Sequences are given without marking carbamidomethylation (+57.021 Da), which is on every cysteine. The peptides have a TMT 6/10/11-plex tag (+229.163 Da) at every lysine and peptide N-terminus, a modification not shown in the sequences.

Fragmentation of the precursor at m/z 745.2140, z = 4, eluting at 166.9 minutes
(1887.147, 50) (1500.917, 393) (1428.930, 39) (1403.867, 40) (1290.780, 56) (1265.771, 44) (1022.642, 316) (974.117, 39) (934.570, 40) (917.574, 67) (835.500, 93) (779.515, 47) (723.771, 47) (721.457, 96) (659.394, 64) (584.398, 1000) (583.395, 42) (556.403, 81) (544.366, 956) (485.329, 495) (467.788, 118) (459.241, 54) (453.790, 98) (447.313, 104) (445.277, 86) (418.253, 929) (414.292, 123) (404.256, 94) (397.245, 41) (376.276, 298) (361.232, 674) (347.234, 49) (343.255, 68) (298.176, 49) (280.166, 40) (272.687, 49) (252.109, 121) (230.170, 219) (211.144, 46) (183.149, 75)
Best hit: IAAVHNVPLSVLIRPLPSVLDPAK
Confidence in the match: 99%
Modifications: only the fixed ones; Precursor error: +0.4 ppm; Explained intensity: 86%; Cleavages seen: 14 of 23; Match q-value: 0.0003; Protein match: Sulfiredoxin-1 (SRXN1, Q9BYN0); Residues: 38-61; Observed mass: 2976.827 Da; Order taken from the database: S10-R14, P15-L20
Ions assigned:
  183.149 PL-CO internal
  211.144 PL internal
  230.170 tag ion
  252.109 HN internal
  272.687 y3++
  280.166 PLS-H2O internal
  298.176 PLS internal
  343.255 b1
  361.232 b5++
  376.276 y1
  397.245 VPLS internal
  414.292 b2
  418.253 b6++
  447.313 y2
  467.788 b7++
  485.329 b3
  544.366 y3
  556.403 a4
  584.398 b4
  659.394 y4
  721.457 b5
  835.500 b6
  917.574 y15++
  934.570 b7
  974.117 y16++
  1022.642 y17++
  1265.771 y10
  1403.867 y11-H2O

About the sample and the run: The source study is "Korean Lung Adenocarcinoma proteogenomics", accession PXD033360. Taxonomy: Homo sapiens. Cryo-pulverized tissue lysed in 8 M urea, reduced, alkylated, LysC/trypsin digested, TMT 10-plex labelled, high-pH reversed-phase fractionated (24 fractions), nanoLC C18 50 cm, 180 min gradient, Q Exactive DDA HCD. Sample conditions: material: lung tissue; clinical group: never-smoker lung adenocarcinoma without EGFR or ALK alteration; extract: tryptic peptides, high-pH reversed-phase fraction, global proteome; fraction: 8. Protease: trypsin. The mass spectrometer used was Q Exactive, with HCD as the fragmentation method.